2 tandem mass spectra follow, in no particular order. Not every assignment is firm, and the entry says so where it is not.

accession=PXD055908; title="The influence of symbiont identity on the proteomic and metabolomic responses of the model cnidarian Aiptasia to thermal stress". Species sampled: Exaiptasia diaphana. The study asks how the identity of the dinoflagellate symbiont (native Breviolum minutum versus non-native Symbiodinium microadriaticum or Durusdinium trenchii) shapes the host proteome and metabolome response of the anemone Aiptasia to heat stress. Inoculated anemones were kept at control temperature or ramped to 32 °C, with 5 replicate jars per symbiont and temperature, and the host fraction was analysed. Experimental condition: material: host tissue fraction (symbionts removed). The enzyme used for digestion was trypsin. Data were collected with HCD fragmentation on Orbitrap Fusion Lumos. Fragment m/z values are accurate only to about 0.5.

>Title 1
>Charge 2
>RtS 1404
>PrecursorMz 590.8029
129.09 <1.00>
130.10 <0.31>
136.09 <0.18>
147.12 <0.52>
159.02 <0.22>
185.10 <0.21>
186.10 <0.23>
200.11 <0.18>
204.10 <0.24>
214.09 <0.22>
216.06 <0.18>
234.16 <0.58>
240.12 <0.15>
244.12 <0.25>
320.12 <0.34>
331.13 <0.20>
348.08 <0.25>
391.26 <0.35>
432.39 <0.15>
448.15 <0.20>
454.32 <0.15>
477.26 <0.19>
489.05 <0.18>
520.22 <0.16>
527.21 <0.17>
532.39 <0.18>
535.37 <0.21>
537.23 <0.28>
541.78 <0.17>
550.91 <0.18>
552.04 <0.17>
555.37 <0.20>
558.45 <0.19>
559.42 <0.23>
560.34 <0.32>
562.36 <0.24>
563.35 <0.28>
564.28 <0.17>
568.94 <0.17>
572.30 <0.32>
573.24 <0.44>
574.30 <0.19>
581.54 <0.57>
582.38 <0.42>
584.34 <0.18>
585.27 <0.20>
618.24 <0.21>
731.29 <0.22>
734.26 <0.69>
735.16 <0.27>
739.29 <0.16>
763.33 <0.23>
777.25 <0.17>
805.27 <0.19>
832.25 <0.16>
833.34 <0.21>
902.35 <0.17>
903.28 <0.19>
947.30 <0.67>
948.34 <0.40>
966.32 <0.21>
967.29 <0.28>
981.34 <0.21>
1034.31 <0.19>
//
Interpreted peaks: 147.12 -> y_1 +K, 234.16 -> y_2 +S, 563.35 -> y_5 +ITD, 214.09 -> b_1 +[+57.0215]-R, 618.24 -> b_4 +FQE, 731.29 -> b_5 +I, 129.09 -> y_1-H2O, 331.13 -> y_3-H2O, 186.10 -> a_1, 581.54 -> precursor-H2O^2+
Ranking:
#1 [+57.0215]-RFQEITDSK, probability 70%
#2 RFQE[+57.0215]ITDSK, probability 10%
These differ only in where the modification sits.
Observed mass: 1179.591 Da

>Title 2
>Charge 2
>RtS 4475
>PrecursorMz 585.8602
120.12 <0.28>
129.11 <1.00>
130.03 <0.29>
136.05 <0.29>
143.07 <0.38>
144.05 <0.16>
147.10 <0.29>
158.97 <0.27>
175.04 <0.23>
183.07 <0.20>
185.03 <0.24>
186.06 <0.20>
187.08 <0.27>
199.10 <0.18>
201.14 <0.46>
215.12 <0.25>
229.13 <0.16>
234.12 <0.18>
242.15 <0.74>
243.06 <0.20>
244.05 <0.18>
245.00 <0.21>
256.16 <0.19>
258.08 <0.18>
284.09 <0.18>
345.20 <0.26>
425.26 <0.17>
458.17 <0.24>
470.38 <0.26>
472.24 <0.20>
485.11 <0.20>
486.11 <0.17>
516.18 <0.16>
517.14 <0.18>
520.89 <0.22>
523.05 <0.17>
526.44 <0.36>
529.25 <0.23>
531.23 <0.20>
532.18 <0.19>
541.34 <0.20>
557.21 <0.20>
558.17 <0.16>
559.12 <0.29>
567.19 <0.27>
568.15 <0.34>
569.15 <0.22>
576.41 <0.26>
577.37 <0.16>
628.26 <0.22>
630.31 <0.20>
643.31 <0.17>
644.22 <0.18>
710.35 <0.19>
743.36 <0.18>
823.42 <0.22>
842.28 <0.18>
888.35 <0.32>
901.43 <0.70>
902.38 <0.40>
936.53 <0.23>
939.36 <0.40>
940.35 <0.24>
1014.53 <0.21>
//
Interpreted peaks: 147.10 -> y_1 +K, 517.14 -> y_5, 630.31 -> y_6 +L, 743.36 -> y_7 +L, 901.43 -> y_9 +GT, 1014.53 -> y_10 +I, 541.34 -> b_5, 129.11 -> a_1, 242.15 -> a_2, 902.38 -> y_9 M+1
Ranking:
#1 [+57.0215]-VIGTLLGVVDK, probability 80%
Observed mass: 1169.706 Da